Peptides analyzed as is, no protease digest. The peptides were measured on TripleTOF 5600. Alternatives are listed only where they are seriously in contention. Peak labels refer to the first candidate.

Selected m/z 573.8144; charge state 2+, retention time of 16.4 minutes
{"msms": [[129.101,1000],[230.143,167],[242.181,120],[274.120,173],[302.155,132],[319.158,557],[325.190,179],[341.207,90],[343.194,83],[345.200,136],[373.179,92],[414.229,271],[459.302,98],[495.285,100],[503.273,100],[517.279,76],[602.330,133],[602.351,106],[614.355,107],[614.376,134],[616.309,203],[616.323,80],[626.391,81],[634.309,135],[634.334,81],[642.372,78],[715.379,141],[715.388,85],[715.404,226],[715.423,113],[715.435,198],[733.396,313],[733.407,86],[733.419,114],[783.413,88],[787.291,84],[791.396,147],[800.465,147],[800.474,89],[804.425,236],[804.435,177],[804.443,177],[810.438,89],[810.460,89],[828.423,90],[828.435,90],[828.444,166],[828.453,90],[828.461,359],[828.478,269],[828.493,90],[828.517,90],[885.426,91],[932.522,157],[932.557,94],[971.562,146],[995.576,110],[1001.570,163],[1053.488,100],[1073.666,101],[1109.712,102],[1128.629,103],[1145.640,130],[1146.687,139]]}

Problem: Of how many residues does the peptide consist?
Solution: Length: 11 residues.

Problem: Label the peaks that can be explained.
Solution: y3 +KGD 319.16; y6 +CVL 634.33; y7 +V 733.40; y8 +A 804.43; y9 +K 932.52; y10++ +T 517.28; b3 +(ac)-ATK 343.19; b4 +A 414.23; b6 +VC 616.31; b7 +V 715.38; b8 +L 828.46; b3-H2O 325.19; b5-H2O 495.29; b8-H2O 810.46; b10-H2O 995.58; a8 800.47; int(AVC) 274.12; int(VCV) 302.16

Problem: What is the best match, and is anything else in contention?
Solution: (ac)-ATKAVCVLKGD
Match confidence: confident

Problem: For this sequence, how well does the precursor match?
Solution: Referenced to the computed m/z of 573.8130, the error is +2.4 ppm.

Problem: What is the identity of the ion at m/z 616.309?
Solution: Peak at m/z 616.309, assigned b6: the first 6 residues (ATKAVC), charge 1+.

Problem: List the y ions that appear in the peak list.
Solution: y3, y6, y7, y8, y9 and y10.